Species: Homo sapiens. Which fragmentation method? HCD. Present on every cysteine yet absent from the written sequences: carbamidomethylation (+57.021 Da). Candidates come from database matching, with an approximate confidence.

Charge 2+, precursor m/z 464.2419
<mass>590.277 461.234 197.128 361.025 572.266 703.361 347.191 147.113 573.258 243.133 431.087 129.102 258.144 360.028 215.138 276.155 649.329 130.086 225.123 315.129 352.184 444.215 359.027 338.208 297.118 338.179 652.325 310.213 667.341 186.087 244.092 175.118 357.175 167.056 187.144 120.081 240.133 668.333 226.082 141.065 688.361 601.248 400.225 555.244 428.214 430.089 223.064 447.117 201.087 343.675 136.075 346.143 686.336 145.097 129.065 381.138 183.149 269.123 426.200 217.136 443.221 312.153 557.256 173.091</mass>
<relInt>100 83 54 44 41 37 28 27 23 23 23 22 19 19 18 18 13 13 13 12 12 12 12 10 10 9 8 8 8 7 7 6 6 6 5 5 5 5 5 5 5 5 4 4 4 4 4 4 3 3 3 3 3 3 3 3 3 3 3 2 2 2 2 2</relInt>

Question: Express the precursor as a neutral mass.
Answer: 926.469 Da, which is the difference m/z − 1.00728 multiplied by 2.

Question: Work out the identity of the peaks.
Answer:
- y1 +K, 147.11
- y2 +E, 276.16
- y3 +A, 347.19
- y4 +N, 461.23
- y5 +E, 590.28
- y6 +I, 703.36
- y6++, 352.18
- b2 +[-17.0265]-QL, 225.12
- b3 +I, 338.21
- b6 +ENA, 652.33
- y1-H2O, 129.10
- y1-NH3, 130.09
- y2-H2O, 258.14
- y4-H2O, 443.22
- y5-H2O, 572.27
- y6-NH3, 686.34
- y6-NH3++, 343.68
- a2, 197.13
- a3, 310.21
- internal-AE-CO, 173.09
- internal-NA, 186.09
- internal-AE, 201.09
- internal-IE-CO, 215.14
- internal-EN-H2O, 226.08
- internal-IE, 243.13
- internal-EN, 244.09
- internal-ENA-H2O, 297.12
- internal-ENA, 315.13
- internal-IEN, 357.18
- internal-IENA, 428.21

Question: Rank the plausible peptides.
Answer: [-17.0265]-QLIENAEK 99%

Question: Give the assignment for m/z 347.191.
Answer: Identity of m/z 347.191: y3 - the last 3 residues (AEK), charge 1+.

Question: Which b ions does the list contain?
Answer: b2, b3 and b6.